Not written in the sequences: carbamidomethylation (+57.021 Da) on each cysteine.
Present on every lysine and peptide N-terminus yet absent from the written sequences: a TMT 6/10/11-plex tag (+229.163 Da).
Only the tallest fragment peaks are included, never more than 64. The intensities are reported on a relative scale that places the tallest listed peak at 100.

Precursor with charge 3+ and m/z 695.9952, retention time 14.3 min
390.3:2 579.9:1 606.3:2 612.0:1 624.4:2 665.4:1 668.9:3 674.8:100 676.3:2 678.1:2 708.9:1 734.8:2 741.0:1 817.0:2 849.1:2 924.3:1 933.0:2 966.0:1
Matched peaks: 849.1: b12++
Match: SYQM[+15.9949]PVRDEESESQR
Conf.: very likely, 90%
Elemental formula: C82[13C]4H137N24[15N]O33S
Calculated mass: 2084.9636 Da
Precursor error: +0.1 ppm
Protein: Protein phosphatase 1 regulatory subunit 12C (PPP1R12C, Q9BZL4)
Residues: 532-546
Organism: Homo sapiens
Precursor neutral mass: 2084.964 Da
Order not shown by the fragments: S1-E12, S13-R15

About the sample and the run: The sample was obtained from Homo sapiens. Recorded for this sample: run type: fraction series; strain: Jurkat; material: cells; health: T-cell acute lymphoblastic leukemia cell line; time: 4 hours; tmt channels: vehicle (DMSO) x3, ALV1 1 µM, ALV2 1 µM; fraction: 20. Proteins were subjected to digestion with trypsin. Mass spectrometer Orbitrap Fusion Lumos, fragmentation CID. Low-resolution MS/MS; allow 0.5 m/z on fragment masses.